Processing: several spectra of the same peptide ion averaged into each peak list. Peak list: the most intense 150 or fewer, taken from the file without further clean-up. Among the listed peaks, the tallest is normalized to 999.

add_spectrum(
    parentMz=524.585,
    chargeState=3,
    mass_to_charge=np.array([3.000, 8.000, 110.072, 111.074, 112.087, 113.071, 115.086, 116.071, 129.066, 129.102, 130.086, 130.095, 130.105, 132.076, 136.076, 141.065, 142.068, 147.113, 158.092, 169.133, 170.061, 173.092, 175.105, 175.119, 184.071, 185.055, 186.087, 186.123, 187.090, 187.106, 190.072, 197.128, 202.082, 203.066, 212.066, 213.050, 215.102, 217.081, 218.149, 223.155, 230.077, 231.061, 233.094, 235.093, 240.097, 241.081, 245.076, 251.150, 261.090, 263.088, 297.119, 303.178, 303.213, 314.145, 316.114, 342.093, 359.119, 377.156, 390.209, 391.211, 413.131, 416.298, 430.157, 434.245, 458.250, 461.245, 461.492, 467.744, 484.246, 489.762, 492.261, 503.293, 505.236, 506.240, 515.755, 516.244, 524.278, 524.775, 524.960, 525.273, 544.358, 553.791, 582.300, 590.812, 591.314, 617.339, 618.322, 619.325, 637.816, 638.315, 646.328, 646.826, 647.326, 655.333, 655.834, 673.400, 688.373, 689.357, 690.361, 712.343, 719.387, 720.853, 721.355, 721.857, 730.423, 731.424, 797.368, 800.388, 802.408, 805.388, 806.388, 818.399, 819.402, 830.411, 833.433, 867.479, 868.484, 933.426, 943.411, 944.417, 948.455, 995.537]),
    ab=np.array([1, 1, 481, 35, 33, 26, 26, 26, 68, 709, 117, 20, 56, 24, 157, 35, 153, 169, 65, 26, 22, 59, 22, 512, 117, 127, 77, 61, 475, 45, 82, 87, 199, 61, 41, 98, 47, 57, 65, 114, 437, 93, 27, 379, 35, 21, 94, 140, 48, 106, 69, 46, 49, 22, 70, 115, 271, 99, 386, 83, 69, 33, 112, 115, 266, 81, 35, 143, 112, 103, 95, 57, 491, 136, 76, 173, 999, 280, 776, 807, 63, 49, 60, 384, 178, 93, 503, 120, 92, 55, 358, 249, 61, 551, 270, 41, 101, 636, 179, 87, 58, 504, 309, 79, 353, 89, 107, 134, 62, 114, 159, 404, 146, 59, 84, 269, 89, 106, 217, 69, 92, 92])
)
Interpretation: MMEGQQHGEQLKR (near certain)
Matched intensity: 31%
Cleavages seen: 11 of 12
Protein match: Aromatic amino acid transport protein AroP (aroP, P15993)
Location: 1-13
Fragment assignments: 655.333 y11(2+); 175.119 y1; 720.853 y12(2+); 110.072 immonium H; 590.812 y10(2+); 235.093 a2; 646.328 y11-H2O(2+); 730.423 y6; 721.355 y12(2+) 13C; 655.834 y11(2+) 13C; 867.479 y7; 646.826 y11-H2O(2+) 13C; 591.314 y10(2+) 13C; 434.245 y7(2+); 263.088 b2; 489.762 y8-NH3(2+); 245.076 b2-H2O; 995.537 y8; 731.424 y6 13C; 868.484 y7 13C; 712.343 y12-NH3(2+); 721.857 y12(2+) 13C2; 158.092 y1-NH3; 544.358 y4; 647.326 y11-H2O(2+) 13C2; 582.300 y10-NH3(2+); 553.791 y9-NH3(2+); 303.213 y2; 673.400 y5; 111.074 immonium H 13C; 112.087 immonium R-NH3; 416.298 y3; 314.145 internal GQQ

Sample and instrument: The sample is from Escherichia coli. Peptide fragmentation: HCD.